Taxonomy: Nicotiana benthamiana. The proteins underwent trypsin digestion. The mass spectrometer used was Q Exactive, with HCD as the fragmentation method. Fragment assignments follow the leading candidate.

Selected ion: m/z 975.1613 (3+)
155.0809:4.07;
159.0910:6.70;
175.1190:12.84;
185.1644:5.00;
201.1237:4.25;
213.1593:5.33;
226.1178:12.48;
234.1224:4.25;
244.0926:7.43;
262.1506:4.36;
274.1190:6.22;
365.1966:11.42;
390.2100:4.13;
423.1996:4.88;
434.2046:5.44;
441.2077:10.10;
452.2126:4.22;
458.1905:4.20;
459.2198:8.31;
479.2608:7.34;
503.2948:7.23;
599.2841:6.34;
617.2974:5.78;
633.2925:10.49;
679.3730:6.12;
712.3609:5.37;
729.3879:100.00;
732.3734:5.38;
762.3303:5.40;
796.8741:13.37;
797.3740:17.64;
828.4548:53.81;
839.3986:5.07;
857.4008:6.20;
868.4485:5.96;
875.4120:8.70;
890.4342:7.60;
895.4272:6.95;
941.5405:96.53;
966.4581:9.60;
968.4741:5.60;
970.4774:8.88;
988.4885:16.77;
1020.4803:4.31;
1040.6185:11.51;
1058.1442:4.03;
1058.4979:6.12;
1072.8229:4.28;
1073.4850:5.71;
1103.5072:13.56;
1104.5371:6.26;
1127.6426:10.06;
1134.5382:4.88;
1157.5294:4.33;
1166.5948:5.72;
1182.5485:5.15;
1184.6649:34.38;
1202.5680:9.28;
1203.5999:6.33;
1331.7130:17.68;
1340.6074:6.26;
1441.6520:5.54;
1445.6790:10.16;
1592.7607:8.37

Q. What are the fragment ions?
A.
mz,ion
175.1190,y1
185.1644,int(VI-CO)
213.1593,int(VI)
244.0926,int(EN)
262.1506,y2
365.1966,y6++
390.2100,y3
441.2077,b6-H2O
458.1905,int(DVEN)
459.2198,b6
503.2948,y4
712.3609,y6-NH3
729.3879,y6
762.3303,b9
828.4548,y7
857.4008,b10-H2O
875.4120,b10
941.5405,y8
970.4774,b11-H2O
988.4885,b11
1040.6185,y9
1103.5072,b12
1127.6426,y10
1184.6649,y11
1331.7130,y12
1445.6790,b15
1592.7607,b16

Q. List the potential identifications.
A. AGGSSVSTDLIDVENFFGSVIVPELQSR [0.99]

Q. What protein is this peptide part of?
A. Exportin-2 (LOC107778826, A0A1S3YR11, Nicotiana tabacum), residues 456 to 483.

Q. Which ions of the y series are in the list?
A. y1, y2, y3, y4, y6, y7, y8, y9, y10, y11 and y12.

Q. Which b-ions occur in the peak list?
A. b6, b9, b10, b11, b12, b15 and b16.